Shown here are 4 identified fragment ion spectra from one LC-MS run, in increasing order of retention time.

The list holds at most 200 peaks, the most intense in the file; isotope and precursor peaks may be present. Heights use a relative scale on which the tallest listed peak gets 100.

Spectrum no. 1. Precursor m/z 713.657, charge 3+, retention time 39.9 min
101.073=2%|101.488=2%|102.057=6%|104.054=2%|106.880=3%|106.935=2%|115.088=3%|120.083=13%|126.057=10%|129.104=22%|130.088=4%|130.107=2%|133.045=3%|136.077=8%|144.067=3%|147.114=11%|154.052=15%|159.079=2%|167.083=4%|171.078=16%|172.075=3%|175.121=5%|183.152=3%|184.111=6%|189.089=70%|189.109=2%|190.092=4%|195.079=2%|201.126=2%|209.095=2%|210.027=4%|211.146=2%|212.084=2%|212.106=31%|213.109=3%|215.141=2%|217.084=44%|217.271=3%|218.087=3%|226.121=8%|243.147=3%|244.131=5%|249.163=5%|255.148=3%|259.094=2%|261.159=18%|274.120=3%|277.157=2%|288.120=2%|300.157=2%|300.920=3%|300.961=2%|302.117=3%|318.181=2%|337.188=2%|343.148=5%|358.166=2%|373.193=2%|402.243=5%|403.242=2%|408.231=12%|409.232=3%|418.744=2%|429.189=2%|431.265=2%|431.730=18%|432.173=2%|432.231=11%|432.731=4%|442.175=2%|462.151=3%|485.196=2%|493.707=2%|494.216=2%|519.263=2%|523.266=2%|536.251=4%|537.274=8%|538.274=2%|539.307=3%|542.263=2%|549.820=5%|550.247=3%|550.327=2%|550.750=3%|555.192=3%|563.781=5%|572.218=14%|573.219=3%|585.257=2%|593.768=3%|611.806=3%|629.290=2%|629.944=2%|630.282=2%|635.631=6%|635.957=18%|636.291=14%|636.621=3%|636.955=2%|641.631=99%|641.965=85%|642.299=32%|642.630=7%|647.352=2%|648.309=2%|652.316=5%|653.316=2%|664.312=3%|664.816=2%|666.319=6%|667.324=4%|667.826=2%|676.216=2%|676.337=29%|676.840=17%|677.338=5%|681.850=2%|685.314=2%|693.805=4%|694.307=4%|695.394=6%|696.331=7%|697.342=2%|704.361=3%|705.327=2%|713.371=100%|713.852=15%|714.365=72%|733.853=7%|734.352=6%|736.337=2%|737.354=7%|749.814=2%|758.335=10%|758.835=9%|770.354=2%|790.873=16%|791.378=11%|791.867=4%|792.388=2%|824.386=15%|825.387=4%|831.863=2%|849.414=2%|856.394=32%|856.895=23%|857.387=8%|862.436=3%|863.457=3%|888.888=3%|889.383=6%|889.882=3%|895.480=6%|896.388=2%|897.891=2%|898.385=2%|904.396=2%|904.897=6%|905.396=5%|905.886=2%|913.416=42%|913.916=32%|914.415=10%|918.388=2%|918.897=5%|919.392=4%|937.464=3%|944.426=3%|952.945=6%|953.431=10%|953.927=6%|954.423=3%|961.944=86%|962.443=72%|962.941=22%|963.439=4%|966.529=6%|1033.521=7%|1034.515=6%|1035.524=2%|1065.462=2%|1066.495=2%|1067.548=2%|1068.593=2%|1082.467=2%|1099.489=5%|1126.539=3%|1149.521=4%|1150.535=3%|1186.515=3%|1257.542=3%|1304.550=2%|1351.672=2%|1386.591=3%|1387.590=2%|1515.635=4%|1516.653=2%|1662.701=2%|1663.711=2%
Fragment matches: 102.06 is immonium E, 104.05 is immonium M, 120.08 is immonium F, 129.10 is y1-H2O, 130.09 is y1-NH3, 130.11 is y1-H2O iso1, 147.11 is y1, 159.08 is int SA, 184.11 is int PN-CO, 189.09 is a2, 190.09 is a2 iso1, 201.13 is int LS, 212.11 is int PN, 213.11 is int PN iso1, 217.08 is b2, 218.09 is b2 iso1, 243.15 is y2-H2O, 244.13 is y2-NH3, 259.09 is int EE, 261.16 is y2, 288.12 is int SAE, 343.15 is int PNM, 408.23 is y3, 409.23 is y3 iso1, 519.26 is y4-H2O, 537.27 is y4, 538.27 is y4 iso1, 572.22 is int PNMND, 573.22 is int PNMND iso1, 641.63 is y16³⁺, 641.97 is y16³⁺ iso1, 642.30 is y16³⁺ iso2, 642.63 is y16³⁺ iso3, 648.31 is y5-H2O, 666.32 is y5, 667.32 is y5 iso1, 676.34 is y11²⁺, 676.84 is y11²⁺ iso1, 677.34 is y11²⁺ iso2, 733.85 is y12²⁺, 734.35 is y12²⁺ iso1, 737.35 is y6, 790.87 is y13²⁺, 791.38 is y13²⁺ iso1, 824.39 is y7, 825.39 is y7 iso1, 856.39 is y14²⁺, 856.90 is y14²⁺ iso1, 904.90 is y15-NH3²⁺, 905.40 is y15-NH3²⁺ iso1, 913.42 is y15²⁺, 913.92 is y15²⁺ iso1, 914.42 is y15²⁺ iso2, 952.95 is y16-H2O²⁺, 953.43 is y16-NH3²⁺, 953.93 is y16-NH3²⁺ iso1, 954.42 is y16-NH3²⁺ iso2, 961.94 is y16²⁺, 962.44 is y16²⁺ iso1, 962.94 is y16²⁺ iso2, 963.44 is y16²⁺ iso3, 1351.67 is y11
Assignment: SEPNMNDERELSAEEFNK, 0.98
Modified residues: none; Intensity explained: 60%; Residues whose order the peaks leave open: S1-E2, E8-L11

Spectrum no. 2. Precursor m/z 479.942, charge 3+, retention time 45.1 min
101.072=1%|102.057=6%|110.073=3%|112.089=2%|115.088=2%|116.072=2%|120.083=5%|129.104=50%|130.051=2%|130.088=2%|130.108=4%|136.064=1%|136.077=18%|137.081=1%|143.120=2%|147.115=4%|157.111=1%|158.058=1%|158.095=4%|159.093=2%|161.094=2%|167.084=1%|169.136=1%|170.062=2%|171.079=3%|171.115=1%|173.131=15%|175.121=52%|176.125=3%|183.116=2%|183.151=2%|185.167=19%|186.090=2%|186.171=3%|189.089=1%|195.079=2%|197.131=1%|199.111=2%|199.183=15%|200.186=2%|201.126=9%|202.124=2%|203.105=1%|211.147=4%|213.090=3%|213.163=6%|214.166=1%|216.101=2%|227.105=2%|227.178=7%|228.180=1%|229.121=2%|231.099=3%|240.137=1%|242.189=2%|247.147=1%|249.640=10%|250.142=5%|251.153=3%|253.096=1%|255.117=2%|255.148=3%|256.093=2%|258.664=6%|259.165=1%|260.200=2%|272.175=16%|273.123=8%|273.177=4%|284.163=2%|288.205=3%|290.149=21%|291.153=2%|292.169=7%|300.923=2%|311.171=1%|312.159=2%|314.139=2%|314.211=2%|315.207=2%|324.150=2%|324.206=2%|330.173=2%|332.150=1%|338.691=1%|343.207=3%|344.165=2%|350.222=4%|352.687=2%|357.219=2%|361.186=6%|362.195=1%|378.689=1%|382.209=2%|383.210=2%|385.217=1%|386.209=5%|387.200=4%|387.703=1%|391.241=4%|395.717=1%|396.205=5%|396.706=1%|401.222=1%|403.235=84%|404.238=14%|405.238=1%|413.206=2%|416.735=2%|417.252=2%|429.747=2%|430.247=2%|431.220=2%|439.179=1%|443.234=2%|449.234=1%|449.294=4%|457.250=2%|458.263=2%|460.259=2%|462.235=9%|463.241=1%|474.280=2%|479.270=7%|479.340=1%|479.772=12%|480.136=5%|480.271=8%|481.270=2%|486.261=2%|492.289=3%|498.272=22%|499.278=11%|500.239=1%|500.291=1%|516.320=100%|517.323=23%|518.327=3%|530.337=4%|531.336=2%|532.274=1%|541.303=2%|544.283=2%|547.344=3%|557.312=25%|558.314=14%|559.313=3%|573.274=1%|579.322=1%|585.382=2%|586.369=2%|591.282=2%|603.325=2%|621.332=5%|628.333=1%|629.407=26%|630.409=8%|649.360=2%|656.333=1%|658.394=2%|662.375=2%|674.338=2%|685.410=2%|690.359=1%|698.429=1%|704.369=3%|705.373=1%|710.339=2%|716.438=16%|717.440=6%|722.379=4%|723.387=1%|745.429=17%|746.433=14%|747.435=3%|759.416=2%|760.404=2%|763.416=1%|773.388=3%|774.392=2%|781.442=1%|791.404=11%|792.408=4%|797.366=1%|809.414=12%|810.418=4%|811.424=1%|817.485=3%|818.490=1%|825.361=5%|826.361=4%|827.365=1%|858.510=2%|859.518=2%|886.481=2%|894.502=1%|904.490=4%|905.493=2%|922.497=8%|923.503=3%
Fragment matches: 102.06 is immonium E, 112.09 is immonium R-NH3, 136.08 is immonium Y, 137.08 is immonium Y iso1, 157.11 is y1-H2O, 158.10 is y1-NH3, 161.09 is int TS-CO, 171.08 is int TS-H2O, 173.13 is int VT-CO, 175.12 is y1, 176.13 is y1 iso1, 183.12 is int VT-H2O, 189.09 is int TS, 199.18 is int LL-CO, 200.19 is int LL-CO iso1, 201.13 is int VT, 202.12 is y3²⁺, 203.11 is int TE-CO, 213.09 is int TE-H2O, 227.18 is int LL, 228.18 is int LL iso1, 229.12 is int LD, 231.10 is int TE, 258.66 is y4²⁺, 259.17 is y4²⁺ iso1, 273.12 is y2-NH3, 290.15 is y2, 291.15 is y2 iso1, 292.17 is b2, 311.17 is b5²⁺, 314.14 is int TET-H2O, 314.21 is int SLL, 315.21 is y5²⁺, 332.15 is int TET, 352.69 is b6-H2O²⁺, 386.21 is y3-NH3, 391.24 is b3, 396.21 is b7-H2O²⁺, 396.71 is b7-H2O²⁺ iso1, 403.24 is y3, 404.24 is y3 iso1, 405.24 is y3 iso2, 431.22 is int VTET, 474.28 is b4-H2O, 492.29 is b4, 516.32 is y4, 517.32 is y4 iso1, 518.33 is y4 iso2, 603.33 is b5-H2O, 621.33 is b5, 629.41 is y5, 630.41 is y5 iso1, 698.43 is y6-H2O, 704.37 is b6-H2O, 705.37 is b6-H2O iso1, 716.44 is y6, 717.44 is y6 iso1, 722.38 is b6, 723.39 is b6 iso1, 791.40 is b7-H2O, 792.41 is b7-H2O iso1, 809.41 is b7, 810.42 is b7 iso1, 811.42 is b7 iso2, 817.49 is y7, 818.49 is y7 iso1, 894.50 is a8, 904.49 is b8-H2O, 905.49 is b8-H2O iso1, 922.50 is b8, 923.50 is b8 iso1
Assignment: YKVTETSLLLDR, 0.95; else KYVTETSLLLDR, 0.05
These differ by one swap of neighbours.
Modified residues: none; Intensity explained: 55%; Residues whose order the peaks leave open: Y1-K2
Probably mixed in: VLSQLELR, 2+, precursor 479.30. Ions: 213.16 is b2, 288.21 is y2, 417.25 is y3, 530.34 is y4, 658.39 is y5, 745.43 is y6, 858.51 is y7

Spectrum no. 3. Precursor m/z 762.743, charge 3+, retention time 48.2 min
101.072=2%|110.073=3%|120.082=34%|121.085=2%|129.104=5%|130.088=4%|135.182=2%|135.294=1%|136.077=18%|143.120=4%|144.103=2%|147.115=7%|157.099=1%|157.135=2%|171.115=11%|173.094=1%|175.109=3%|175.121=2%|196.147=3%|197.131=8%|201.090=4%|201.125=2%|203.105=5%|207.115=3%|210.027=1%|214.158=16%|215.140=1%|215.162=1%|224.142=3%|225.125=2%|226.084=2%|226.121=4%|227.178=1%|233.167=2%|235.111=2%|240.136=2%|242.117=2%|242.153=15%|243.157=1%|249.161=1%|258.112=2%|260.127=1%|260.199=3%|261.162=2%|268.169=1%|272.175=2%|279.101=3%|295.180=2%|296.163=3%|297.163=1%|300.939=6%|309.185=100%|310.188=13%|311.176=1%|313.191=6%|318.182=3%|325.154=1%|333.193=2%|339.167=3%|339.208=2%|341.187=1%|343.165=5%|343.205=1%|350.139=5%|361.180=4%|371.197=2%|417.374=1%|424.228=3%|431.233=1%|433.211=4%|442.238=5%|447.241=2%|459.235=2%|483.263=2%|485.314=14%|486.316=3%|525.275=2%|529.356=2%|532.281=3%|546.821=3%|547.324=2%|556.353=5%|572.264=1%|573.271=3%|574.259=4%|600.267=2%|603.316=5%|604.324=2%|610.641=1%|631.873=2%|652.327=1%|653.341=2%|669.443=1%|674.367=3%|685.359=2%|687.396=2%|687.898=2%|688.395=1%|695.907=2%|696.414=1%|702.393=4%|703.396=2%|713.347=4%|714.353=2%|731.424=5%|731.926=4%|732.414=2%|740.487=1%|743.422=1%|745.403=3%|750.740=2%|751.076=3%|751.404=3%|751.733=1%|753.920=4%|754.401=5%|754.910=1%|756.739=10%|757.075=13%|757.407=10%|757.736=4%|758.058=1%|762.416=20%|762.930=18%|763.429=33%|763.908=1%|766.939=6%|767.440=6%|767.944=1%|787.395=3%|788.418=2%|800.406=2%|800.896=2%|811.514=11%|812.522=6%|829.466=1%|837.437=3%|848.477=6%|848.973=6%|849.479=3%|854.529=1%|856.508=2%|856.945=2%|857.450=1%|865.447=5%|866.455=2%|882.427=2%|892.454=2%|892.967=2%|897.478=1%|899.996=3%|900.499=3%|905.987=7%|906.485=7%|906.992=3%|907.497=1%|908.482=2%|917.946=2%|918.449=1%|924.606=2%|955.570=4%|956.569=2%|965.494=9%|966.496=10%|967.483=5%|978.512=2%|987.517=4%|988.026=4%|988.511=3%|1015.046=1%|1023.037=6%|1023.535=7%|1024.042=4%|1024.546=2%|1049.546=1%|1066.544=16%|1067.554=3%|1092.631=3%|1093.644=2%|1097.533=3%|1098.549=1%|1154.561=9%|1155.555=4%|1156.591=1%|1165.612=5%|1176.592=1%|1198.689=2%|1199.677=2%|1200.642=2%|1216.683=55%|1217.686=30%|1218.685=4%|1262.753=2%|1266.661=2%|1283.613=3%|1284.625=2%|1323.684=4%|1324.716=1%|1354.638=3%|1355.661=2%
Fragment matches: 101.07 is a1, 110.07 is immonium H, 129.10 is y1-H2O, 130.09 is y1-NH3, 136.08 is immonium Y, 147.12 is y1, 214.16 is a2, 215.16 is a2 iso1, 224.14 is b2-H2O, 225.13 is b2-NH3, 226.12 is int APG, 242.15 is b2, 243.16 is b2 iso1, 260.20 is y2, 295.18 is b3-H2O, 296.16 is b3-NH3, 313.19 is b3, 339.21 is int IAPG, 350.14 is int AYD, 459.24 is b4-NH3, 485.31 is y5, 486.32 is y5 iso1, 546.82 is y11²⁺, 547.32 is y11²⁺ iso1, 556.35 is y6, 573.27 is b5-H2O, 574.26 is b5-NH3, 631.87 is y13²⁺, 669.44 is y7, 687.40 is y14-NH3²⁺, 687.90 is y14-NH3²⁺ iso1, 688.40 is y14-NH3²⁺ iso2, 695.91 is y14²⁺, 696.41 is y14²⁺ iso1, 731.42 is y15²⁺, 731.93 is y15²⁺ iso1, 756.74 is precursor-H2O³⁺, 757.08 is precursor-H2O³⁺ iso1, 757.41 is precursor-H2O³⁺ iso2, 757.74 is precursor-H2O³⁺ iso3, 766.94 is y16²⁺, 767.44 is y16²⁺ iso1, 767.94 is y16²⁺ iso2, 848.48 is y17²⁺, 848.97 is y17²⁺ iso1, 849.48 is y17²⁺ iso2, 892.45 is b17-H2O²⁺, 897.48 is y18-NH3²⁺, 905.99 is y18²⁺, 906.49 is y18²⁺ iso1, 906.99 is y18²⁺ iso2, 907.50 is y18²⁺ iso3, 955.57 is y10, 956.57 is y10 iso1, 987.52 is y19²⁺, 988.03 is y19²⁺ iso1, 1023.04 is y20²⁺, 1023.54 is y20²⁺ iso1, 1024.04 is y20²⁺ iso2, 1024.55 is y20²⁺ iso3, 1092.63 is y11, 1093.64 is y11 iso1, 1176.59 is b11-H2O
Assignment: QLAYDYAAQGLHTNAIAPGAIK, 0.99
Modified residues: none; Intensity explained: 30%; Residues whose order the peaks leave open: Q1-L2, G10-L11, T13-A15, P18-A20
Probably mixed in: VAAEGMTYVAVDGNK, 2+, precursor 762.88. Ions: 171.12 is b2, 318.18 is y3, 371.20 is b4, 433.21 is y4, 532.28 is y5, 603.32 is y6, 865.45 is y8, 966.50 is y9, 1154.56 is y11, 1283.61 is y12

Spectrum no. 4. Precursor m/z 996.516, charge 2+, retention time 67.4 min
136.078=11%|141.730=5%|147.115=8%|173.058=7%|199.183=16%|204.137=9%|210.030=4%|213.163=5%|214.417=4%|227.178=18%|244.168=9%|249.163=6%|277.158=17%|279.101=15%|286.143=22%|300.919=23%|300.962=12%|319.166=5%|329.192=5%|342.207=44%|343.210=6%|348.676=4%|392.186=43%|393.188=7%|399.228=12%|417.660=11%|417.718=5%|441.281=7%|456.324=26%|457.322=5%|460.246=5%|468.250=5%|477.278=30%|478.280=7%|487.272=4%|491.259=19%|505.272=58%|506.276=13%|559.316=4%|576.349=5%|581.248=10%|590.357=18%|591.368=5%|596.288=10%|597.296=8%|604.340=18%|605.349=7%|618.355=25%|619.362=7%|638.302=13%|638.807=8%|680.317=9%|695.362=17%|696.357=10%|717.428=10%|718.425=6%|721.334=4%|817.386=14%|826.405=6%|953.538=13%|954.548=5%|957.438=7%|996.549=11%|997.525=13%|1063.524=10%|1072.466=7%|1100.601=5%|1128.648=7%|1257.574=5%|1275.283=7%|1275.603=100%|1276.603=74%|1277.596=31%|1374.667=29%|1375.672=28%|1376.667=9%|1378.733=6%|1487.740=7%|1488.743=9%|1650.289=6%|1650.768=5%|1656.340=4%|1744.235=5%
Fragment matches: 136.08 is immonium Y, 147.12 is y1, 173.06 is int DG, 199.18 is a2, 204.14 is y2, 213.16 is int IV, 227.18 is b2, 249.16 is int YI-CO, 277.16 is int YI, 279.10 is int DY, 319.17 is y3, 342.21 is b3, 343.21 is b3 iso1, 392.19 is int LDY, 393.19 is int LDY iso1, 477.28 is a4, 478.28 is a4 iso1, 491.26 is int DYIV, 505.27 is b4, 506.28 is b4 iso1, 581.25 is y5, 596.29 is int PDFVH, 618.36 is b5, 619.36 is b5 iso1, 638.30 is y11²⁺, 638.81 is y11²⁺ iso1, 680.32 is y6, 695.36 is int PDFVHV, 717.43 is b6, 718.43 is b6 iso1, 817.39 is y7, 1063.52 is y9, 1257.57 is y11-H2O, 1275.60 is y11, 1276.60 is y11 iso1, 1277.60 is y11 iso2, 1374.67 is y12, 1375.67 is y12 iso1, 1376.67 is y12 iso2, 1487.74 is y13, 1488.74 is y13 iso1
Assignment: LLDYIVPDFVHVMMDGK, 0.99
Modified residues: none; Intensity explained: 69%; Residues whose order the peaks leave open: P7-D8, F9-V10

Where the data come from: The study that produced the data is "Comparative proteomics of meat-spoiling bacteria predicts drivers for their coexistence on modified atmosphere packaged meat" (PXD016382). Sample details: material: bacterial cells; medium: meat simulation medium; time: exponential growth phase. Digestion protease: trypsin. Spectra were acquired by HCD fragmentation; the instrument was Q Exactive HF-X.